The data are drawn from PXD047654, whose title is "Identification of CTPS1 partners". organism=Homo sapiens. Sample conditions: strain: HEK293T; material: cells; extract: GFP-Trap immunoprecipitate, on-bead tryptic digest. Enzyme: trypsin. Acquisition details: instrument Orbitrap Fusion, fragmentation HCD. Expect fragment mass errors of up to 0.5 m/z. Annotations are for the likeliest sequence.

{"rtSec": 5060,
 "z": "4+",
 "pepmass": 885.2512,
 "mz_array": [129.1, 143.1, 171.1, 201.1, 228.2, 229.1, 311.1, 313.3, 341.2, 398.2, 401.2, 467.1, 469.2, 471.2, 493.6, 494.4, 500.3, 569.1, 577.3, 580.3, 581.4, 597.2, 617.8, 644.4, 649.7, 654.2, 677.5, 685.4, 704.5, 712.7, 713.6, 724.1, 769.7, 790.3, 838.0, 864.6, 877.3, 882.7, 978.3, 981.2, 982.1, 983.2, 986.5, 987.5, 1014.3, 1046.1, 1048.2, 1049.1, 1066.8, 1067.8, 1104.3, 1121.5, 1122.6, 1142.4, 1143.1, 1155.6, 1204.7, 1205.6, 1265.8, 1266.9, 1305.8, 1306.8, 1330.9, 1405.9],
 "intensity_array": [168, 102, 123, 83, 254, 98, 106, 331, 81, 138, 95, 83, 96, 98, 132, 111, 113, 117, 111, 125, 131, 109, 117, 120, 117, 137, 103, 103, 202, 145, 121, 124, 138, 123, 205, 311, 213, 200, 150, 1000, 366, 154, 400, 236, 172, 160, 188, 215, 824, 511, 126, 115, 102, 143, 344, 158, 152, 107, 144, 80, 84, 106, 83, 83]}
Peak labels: {"y_5+": 577.3, "y_7+": 790.3, "y_9+": 986.5, "y_11+": 1204.7, "y_12+": 1305.8, "y_28+++": 981.2, "y_31+++": 1066.8, "b_2+": 171.1, "b_3+": 228.2, "b_4+": 341.2, "b_5+": 398.2, "y_1-H2O+": 129.1, "b_7-H2O+": 580.3, "b_8-H2O+": 677.5, "a_2+": 143.1, "a_4+": 313.3, "y_9+ M+1": 987.5, "y_11+ M+1": 1205.6}
Possible sequences:
1) IGGIGTVPVGRVETGVLKPGM[Oxidation]VVTFAPVNVTTEVK [35%]
2) something unlisted [65%]